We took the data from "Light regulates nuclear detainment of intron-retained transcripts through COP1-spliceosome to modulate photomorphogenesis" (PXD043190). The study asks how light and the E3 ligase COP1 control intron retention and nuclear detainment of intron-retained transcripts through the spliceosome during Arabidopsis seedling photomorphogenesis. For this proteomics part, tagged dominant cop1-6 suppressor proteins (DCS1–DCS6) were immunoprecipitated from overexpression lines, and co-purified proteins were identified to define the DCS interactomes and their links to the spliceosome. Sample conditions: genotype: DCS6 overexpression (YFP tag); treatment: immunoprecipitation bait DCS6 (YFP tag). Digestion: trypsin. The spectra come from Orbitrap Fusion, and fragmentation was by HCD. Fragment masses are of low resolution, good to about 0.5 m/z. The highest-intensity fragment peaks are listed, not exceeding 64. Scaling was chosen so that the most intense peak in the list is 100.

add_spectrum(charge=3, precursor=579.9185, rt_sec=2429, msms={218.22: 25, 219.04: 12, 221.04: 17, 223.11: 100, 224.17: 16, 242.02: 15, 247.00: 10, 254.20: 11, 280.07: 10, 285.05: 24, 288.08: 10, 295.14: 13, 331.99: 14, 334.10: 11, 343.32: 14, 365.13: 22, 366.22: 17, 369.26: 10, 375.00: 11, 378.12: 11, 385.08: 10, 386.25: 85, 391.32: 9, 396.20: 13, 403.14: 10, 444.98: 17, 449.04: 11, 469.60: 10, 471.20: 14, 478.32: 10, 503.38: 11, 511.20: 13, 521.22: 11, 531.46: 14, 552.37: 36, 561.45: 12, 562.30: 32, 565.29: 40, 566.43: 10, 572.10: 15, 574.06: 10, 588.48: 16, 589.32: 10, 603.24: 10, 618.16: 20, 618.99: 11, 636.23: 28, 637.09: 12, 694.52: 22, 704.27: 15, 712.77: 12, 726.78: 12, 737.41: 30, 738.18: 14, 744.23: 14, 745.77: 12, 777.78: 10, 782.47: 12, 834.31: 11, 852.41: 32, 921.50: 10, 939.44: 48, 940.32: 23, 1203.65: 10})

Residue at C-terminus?
Lysine (K).

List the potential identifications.
SYM[Oxidation]HTYSDGDSIFAK
How sure: 99%

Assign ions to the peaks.
mz,ion
218.22,y2
223.11,a2
365.13,y3
369.26,y7 2+
478.32,y4
565.29,y5
566.43,y5 M+1
574.06,precursor-H2O 3+
636.23,b5
637.09,b5 M+1
737.41,y7
852.41,y8
939.44,y9
940.32,y9 M+1
1203.65,y11

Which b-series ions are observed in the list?
b5.

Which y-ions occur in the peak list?
y2, y3, y4, y5, y7, y8, y9 and y11.